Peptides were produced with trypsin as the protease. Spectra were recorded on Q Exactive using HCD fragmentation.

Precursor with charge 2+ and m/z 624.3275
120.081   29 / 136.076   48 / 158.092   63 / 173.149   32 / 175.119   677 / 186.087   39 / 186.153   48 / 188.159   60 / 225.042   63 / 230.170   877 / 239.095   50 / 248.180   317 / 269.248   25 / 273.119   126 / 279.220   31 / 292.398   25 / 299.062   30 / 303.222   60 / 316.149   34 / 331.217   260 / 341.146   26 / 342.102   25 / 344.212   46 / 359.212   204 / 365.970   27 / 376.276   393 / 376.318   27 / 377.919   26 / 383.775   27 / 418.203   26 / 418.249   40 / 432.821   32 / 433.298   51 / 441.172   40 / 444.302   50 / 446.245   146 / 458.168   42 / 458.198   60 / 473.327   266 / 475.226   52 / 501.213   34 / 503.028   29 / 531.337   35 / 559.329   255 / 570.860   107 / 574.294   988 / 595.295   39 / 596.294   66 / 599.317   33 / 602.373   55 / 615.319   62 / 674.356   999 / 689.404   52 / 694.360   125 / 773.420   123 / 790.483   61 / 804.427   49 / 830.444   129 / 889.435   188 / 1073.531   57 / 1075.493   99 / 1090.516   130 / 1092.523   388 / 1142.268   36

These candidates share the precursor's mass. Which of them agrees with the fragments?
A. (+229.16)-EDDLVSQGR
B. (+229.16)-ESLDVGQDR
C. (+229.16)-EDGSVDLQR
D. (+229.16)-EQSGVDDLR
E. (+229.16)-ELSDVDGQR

The answer is (+229.16)-ESLDVGQDR, option B.

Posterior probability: 99%
Identified fragments:
158.092  y1-NH3+
175.119  y1+
186.087  GQ internal
230.170  whole tag
273.119  y2-NH3+
316.149  SLD internal
331.217  a1+
359.212  b1+
418.203  y3+
418.249  a2+
446.245  b2+
458.198  y4-NH3+
475.226  y4+
531.337  a3+
559.329  b3+
574.294  y5+
615.319  precursor-H2O++
674.356  b4+
773.420  b5+
830.444  b6+
889.435  y8+
1073.531  b8+